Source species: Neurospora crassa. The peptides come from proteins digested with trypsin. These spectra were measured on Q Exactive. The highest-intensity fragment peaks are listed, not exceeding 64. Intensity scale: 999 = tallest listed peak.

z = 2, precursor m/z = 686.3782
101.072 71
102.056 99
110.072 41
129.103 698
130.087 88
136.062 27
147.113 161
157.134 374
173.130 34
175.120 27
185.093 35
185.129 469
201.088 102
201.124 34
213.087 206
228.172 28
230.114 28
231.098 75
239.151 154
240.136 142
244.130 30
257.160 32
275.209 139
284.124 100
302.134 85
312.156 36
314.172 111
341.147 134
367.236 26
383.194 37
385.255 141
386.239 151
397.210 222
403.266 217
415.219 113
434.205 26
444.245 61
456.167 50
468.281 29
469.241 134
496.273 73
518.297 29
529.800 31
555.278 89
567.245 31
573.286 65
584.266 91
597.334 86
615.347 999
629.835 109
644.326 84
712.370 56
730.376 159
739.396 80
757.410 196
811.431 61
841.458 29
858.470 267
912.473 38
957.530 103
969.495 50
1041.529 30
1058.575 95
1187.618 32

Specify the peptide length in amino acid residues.
It contains 12 residues.

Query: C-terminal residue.
K, that is, lysine.

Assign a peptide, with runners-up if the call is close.
LAETVKDPDQKK 99%

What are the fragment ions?
101.072 [immonium Q], 102.056 [immonium E], 129.103 [y1-18], 130.087 [y1-17], 147.113 [y1], 157.134 [a2], 173.130 [internal TV-28], 185.093 [internal DP-28], 185.129 [b2], 201.088 [internal AE], 201.124 [internal TV], 213.087 [internal DP], 228.172 [internal VK], 231.098 [internal ET], 244.130 [internal KD], 257.160 [internal QK], 275.209 [y2], 284.124 [internal AET-18], 302.134 [internal AET], 314.172 [b3], 341.147 [internal PDQ], 385.255 [y3-18], 386.239 [y3-17], 397.210 [b4-18], 403.266 [y3], 415.219 [b4], 444.245 [internal TVKD], 469.241 [internal PDQK], 496.273 [b5-18], 518.297 [y4], 529.800 [y9^2], 597.334 [y5-18], 615.347 [y5], 629.835 [y11^2], 712.370 [y6-18], 730.376 [y6], 739.396 [b7-18], 757.410 [b7], 858.470 [y7], 957.530 [y8], 969.495 [b9], 1058.575 [y9], 1187.618 [y10]

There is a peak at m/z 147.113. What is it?
Peak m/z 147.113 -> y1: the last residue (K), charge 1+.